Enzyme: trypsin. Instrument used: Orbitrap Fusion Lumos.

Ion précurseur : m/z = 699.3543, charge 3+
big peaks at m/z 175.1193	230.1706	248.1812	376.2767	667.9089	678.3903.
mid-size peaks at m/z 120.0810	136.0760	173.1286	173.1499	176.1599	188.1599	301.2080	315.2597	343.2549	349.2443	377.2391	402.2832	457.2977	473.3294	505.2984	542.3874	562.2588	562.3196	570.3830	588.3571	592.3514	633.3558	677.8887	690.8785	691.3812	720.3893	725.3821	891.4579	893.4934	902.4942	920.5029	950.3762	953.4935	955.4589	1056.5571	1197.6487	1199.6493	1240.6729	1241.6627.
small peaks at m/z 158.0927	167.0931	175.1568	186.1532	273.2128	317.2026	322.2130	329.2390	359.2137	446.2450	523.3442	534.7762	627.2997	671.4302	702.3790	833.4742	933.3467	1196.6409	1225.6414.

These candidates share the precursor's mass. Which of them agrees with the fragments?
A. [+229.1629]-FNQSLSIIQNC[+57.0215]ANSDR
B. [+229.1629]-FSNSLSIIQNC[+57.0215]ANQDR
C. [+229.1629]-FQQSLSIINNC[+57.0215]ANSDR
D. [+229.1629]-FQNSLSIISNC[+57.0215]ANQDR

[+229.1629]-FQQSLSIINNC[+57.0215]ANSDR, candidate C.

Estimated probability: 99%
Ions assigned: 120.0810 [immonium F] | 158.0927 [y1-NH3] | 175.1193 [y1] | 230.1706 [whole tag] | 349.2443 [a1] | 377.2391 [b1] | 505.2984 [b2] | 562.2588 [y5] | 633.3558 [b3] | 702.3790 [b4-H2O] | 720.3893 [b4] | 833.4742 [b5] | 902.4942 [b6-H2O] | 920.5029 [b6] | 933.3467 [y8-NH3] | 950.3762 [y8]